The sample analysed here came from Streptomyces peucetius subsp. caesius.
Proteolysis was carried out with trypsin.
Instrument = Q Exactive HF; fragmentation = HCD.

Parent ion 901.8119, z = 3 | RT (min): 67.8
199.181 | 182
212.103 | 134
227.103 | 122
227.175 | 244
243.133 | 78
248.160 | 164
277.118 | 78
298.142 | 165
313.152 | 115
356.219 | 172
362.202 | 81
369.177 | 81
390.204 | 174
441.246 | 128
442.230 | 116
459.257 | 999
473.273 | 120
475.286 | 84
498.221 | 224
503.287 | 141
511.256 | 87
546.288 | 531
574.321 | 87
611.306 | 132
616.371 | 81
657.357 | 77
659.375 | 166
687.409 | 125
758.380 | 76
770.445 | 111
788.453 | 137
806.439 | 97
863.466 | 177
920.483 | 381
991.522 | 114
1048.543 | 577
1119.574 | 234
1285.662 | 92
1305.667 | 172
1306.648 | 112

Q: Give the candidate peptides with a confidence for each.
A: LLEFLATPEAAEIWAGAGGFLSPNTK (near certain, 99%)

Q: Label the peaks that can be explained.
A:
199.18,a2
212.10,internal PN
227.10,internal PE
227.18,b2
243.13,internal LE
248.16,y2
277.12,internal EF
298.14,internal PEA
313.15,internal PNT
356.22,b3
362.20,y3
369.18,internal PEAA
390.20,internal LEF
441.25,y4-H2O
442.23,y4-NH3
459.26,y4
498.22,internal PEAAE
503.29,b4
546.29,y5
611.31,internal PEAAEI
616.37,b5
659.38,y6
687.41,b6
770.45,b7-H2O
788.45,b7
806.44,y7
863.47,y8
920.48,y9
991.52,y10
1048.54,y11
1119.57,y12
1285.66,b12
1305.67,y13

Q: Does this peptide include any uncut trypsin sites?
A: None.

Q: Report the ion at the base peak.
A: m/z 459.257 = y4; the last 4 residues (PNTK), charge 1+.

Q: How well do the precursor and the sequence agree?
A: The error is +6.8 ppm relative to the theoretical m/z of 901.8058.